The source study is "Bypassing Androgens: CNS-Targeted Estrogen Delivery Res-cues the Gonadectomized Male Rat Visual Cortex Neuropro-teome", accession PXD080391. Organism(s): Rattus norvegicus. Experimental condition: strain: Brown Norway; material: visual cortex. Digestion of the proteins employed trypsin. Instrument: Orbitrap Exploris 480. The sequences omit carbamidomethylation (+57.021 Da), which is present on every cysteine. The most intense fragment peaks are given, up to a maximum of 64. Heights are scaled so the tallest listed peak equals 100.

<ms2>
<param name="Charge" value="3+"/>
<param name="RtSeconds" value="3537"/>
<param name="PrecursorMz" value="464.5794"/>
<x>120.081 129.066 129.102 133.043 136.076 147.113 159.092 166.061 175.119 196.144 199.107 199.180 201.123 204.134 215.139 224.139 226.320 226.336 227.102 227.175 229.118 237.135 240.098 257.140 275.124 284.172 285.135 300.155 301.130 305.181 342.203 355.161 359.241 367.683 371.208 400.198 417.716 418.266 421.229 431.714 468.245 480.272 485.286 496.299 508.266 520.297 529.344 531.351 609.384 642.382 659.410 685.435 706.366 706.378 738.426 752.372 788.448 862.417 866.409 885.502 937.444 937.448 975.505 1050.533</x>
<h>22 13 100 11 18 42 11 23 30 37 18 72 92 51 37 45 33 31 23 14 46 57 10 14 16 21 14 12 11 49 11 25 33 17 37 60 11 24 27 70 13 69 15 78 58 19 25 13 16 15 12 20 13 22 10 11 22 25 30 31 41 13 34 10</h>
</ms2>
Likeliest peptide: LLDIACWVHHK
Confidence: high, 99%
Mass error: -1.2 ppm
Intensity explained: 21%
Backbone bonds with an ion: 9 of 10
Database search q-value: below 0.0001
From protein: Cathepsin D (Ctsd, P24268)
Location: 112-122
Species: Rattus norvegicus
Observed mass: 1390.716 Da
Assignments: 129.102 is y1-H2O, 133.043 is C(cam) immonium, 147.113 is y1, 159.092 is W immonium, 199.180 is a2, 227.175 is b2, 284.172 is y2, 342.203 is b3, 421.229 is y3, 520.297 is y4, 706.378 is y5, 866.409 is y6, 937.448 is y7, 1050.533 is y8
Probable second peptide in the scan: ELGVGLALR/2 at m/z 464.28, with 175.119 is y1, 300.155 is b3, 359.241 is y3, 529.344 is y5, 685.435 is y7